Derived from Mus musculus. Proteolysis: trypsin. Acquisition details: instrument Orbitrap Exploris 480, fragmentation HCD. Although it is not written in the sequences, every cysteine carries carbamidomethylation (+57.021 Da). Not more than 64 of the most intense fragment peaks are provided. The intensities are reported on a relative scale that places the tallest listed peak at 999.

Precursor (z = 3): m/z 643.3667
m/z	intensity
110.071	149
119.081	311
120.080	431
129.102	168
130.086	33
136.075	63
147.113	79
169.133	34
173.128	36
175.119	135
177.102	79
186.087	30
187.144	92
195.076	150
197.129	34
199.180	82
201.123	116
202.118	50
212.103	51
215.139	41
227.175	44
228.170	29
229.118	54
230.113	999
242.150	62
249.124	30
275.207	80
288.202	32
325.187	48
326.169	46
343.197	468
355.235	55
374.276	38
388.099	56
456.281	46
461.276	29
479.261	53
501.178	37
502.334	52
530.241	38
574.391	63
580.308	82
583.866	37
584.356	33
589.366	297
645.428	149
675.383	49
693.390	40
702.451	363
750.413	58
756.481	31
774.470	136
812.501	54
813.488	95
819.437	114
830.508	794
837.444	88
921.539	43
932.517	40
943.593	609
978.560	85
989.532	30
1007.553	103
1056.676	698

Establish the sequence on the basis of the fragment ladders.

The uncharged mass of the precursor at m/z 643.3667 (3+) is 1927.078 Da.

y ions read from the C-terminal end; the starting point is water plus a proton (19.018):
y1 147.113: +128.095 = K
y2 275.207: +128.094 = K
y3 374.276: +99.069 = V
y5 574.391: +200.115 = possibly L/I + S, or T + V (order not shown)
y6 645.428: +71.037 = A
y7 774.470: +129.042 = E
y8 921.539: +147.069 = F
y9 978.560: +57.021 = G
Subtracting the last y ion from MH+: 949.53 = a gap that this step does not resolve

We read the b series from the N-terminus, starting from a proton (1.007):
b2 229.118: +228.111 = possibly D + L/I, or E + V, or M + P (order not shown)
b4 479.261: +250.143 = possibly H + L/I (order not shown)
b5 580.308: +101.047 = T
b6 693.390: +113.082 = L/I
b7 750.413: +57.023 = G
b8 837.444: +87.031 = S
b10 1007.553: +170.109 = possibly A + V, or G + L/I (order not shown)

From b 837.444, y 978.560 and the neutral mass: 113.09 = L/I

Together the steps give [228.111 Da][250.143 Da]TLGSLGFEA[200.115 Da]VKK, with each open stretch written as its mass. L is written for L/I.

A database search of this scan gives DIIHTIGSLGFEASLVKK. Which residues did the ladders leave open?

- DI: calculated 228.111, observed 228.111
- IH: calculated 250.143, observed 250.143
- SL: calculated 200.116, observed 200.115
Peptide mass: 1927.078 Da (calculated).

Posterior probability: 99%
Peak annotations:
110.071,H immonium
120.080,F immonium
129.102,y1-H2O
130.086,y1-NH3
147.113,y1
201.123,a2
229.118,b2
275.207,y2
374.276,y3
461.276,y8++
479.261,b4
574.391,y5
580.308,b5
645.428,y6
675.383,b6-H2O
693.390,b6
750.413,b7
774.470,y7
819.437,b8-H2O
837.444,b8
921.539,y8
932.517,b9-H2O
978.560,y9
989.532,b10-H2O
1007.553,b10
Likely interfering peptide: TQLIQLSTLLR, 2+, precursor 643.40. Ions: y1 175.119, b2 230.113, y2 288.202, b3 343.197, b4 456.281, y4 502.334, y5 589.366, y6 702.451, y7 830.508, y8 943.593, y9 1056.676